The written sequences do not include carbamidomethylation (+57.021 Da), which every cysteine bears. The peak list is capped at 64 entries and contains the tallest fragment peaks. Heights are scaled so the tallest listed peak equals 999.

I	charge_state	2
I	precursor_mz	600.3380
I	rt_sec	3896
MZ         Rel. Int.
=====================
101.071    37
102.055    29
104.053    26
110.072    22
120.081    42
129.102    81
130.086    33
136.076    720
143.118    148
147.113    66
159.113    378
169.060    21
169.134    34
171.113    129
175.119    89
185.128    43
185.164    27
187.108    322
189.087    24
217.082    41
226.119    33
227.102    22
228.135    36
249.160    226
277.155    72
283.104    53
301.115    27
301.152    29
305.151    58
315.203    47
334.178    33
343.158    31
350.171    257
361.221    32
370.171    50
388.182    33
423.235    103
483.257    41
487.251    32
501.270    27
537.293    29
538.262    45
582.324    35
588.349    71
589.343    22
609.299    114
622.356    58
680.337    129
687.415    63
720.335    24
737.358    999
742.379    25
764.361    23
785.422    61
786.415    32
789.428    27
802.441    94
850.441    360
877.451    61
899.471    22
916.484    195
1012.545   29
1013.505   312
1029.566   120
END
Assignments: 175.12 y(1); 361.22 y(3); 588.35 y(5); 687.42 y(6); 802.44 y(7); 916.48 y(8); 1029.57 y(9); 171.11 b(2); 785.42 y(7)-NH3; 1012.55 y(9)-NH3; 143.12 a(2)
Candidate: AVLNDVNLSVR (confidence 0.99)
Modified residues: none
Formula: C51H90N16O17
Explained intensity: 16%
Bonds covered: 7 of 10
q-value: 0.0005
Protein match: Spermidine/putrescine import ATP-binding protein PotA (potA, A0A412Y2C7)
Position in protein: 21-31
Protein's organism: Bacteroides intestinalis
Probably co-isolated: SVYLGAADTFR, charge 2, m/z 600.31; its peaks: 187.11 b(2); 350.17 b(3); 423.24 y(3); 538.26 y(4); 609.30 y(5); 680.34 y(6); 737.36 y(7); 850.44 y(8); 1013.51 y(9)

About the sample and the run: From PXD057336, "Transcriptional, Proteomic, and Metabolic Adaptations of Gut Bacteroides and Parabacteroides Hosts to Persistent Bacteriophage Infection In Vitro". Proteins were proteolysed with trypsin. The measurements used Orbitrap Exploris 480 as the mass spectrometer and HCD for fragmentation.